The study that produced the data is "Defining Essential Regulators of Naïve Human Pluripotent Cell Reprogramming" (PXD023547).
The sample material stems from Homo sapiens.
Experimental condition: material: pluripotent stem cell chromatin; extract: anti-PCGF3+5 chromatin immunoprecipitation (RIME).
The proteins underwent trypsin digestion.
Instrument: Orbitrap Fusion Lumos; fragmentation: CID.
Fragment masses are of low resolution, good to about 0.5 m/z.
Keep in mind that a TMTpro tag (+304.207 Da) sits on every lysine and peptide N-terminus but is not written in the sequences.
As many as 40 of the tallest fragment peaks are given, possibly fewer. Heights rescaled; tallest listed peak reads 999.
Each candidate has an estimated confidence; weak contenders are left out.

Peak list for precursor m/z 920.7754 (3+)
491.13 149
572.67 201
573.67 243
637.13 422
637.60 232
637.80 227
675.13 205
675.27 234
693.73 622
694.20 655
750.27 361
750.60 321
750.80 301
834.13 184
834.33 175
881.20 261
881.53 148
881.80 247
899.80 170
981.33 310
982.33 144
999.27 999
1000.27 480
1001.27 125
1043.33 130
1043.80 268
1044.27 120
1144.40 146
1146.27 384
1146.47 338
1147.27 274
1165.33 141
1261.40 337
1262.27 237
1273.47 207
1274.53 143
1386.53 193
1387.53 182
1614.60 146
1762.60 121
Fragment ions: b6++ or y8-H2O++ at 491.13; b7++ at 572.67; y9++ at 573.67; b8++ at 637.13; y5 at 675.27; b9++ at 693.73; b10++ at 750.27; b5 at 834.33; b12++ or y14-H2O++ at 881.20; b6 at 981.33; y8 or y16++ at 999.27; b15++ at 1043.80; b7 at 1144.40; y9 at 1146.27; b17++ at 1165.33; y10 at 1261.40; y10 isotope at 1262.27; b8 at 1273.47; b8 isotope at 1274.53; b9 at 1386.53; b9 isotope at 1387.53; b11 at 1614.60
Ranking:
  DQQSAFYEILN(deam)M(ox)PNLNEEQR 0.95
Mods: deamidation on N11 and oxidation on M12
Molecular formula: C112[13C]7H183N29[15N]2O42S
Protein: Immunoglobulin G-binding protein A (spa, P38507)
Location: 103-122